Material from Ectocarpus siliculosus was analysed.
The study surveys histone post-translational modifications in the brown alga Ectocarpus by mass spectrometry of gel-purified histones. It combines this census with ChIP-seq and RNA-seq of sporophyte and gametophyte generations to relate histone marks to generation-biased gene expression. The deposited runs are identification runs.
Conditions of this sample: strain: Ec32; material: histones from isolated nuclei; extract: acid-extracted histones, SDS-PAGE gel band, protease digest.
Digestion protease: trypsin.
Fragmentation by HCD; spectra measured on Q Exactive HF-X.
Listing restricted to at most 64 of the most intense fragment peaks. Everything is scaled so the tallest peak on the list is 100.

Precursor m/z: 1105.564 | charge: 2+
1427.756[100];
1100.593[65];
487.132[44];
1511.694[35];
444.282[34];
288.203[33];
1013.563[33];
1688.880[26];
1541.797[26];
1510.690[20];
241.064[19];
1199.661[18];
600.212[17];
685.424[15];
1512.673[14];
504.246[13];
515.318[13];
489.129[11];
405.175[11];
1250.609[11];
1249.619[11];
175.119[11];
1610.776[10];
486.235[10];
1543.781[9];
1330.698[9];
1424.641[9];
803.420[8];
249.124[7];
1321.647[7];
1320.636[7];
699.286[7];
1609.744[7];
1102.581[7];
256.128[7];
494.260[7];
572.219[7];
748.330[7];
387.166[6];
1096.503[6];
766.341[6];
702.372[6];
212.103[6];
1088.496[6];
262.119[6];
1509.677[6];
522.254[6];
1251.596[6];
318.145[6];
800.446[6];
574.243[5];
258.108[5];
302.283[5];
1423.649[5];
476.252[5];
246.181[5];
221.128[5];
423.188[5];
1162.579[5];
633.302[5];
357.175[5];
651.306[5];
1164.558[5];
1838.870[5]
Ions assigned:
  175.119 y1
  212.103 int. NP
  221.128 a2
  249.124 b2
  262.119 int. FN
  288.203 y2
  318.145 b3-18
  405.175 b4-18
  423.188 b4
  494.260 a5
  504.246 b5-18
  522.254 b5
  702.372 y6
  766.341 b7-17
  803.420 y7
  1013.563 y9
  1100.593 y10
  1199.661 y11
  1330.698 y12
  1427.756 y13
  1541.797 y14
  1688.880 y15
First choice: FTSSVFNPMVSPITGELDLR
P(correct): 99%
Modifications: none; Elemental formula: C99H156N24O31S; Calculated monoisotopic mass: 2209.1089 Da; Share of listed intensity explained: 49%; Bond coverage: 13 of 19; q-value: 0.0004; From protein: UBC core domain-containing protein (Esi_0028_0157, D8LK51); Organism: Ectocarpus siliculosus; Observed mass: 2209.113 Da